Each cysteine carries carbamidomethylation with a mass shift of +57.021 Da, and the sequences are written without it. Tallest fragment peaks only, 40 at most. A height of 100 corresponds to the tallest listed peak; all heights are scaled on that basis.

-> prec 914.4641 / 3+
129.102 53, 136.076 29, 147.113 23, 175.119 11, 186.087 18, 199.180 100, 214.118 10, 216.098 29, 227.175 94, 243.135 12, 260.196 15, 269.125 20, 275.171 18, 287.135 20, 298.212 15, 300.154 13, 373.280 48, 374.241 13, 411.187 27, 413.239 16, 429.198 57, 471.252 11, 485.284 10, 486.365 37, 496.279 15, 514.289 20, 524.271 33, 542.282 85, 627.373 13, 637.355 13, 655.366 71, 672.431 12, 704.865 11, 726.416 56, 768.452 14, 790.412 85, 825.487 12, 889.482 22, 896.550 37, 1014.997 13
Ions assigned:
m/z 129.102: y1-H2O
m/z 147.113: y1
m/z 199.180: a2
m/z 227.175: b2
m/z 269.125: internal-ANT-H2O
m/z 275.171: y3
m/z 287.135: internal-ANT
m/z 298.212: b3
m/z 374.241: y4
m/z 429.198: internal-GEEL
m/z 496.279: b5-NH3
m/z 726.416: y8-CH4SO
m/z 790.412: y8
m/z 825.487: y9-CH4SO
m/z 889.482: y9
m/z 1014.997: y20^2
Proposed sequence: ILANTAESGEELTADSHLVPATM[Oxidation]VGAK, 90%
Modified residues: oxidation on M23
Calculated monoisotopic mass: 2740.3589 Da
Precursor mass error: +4.2 ppm
Intensity explained: 51%
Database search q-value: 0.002
Residues whose order the peaks leave open: N4-E7, S8-L18, P20-M23, G25-A26

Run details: Species of origin: Arabidopsis thaliana. The digest was prepared with trypsin. Measured on Q Exactive HF-X (HCD).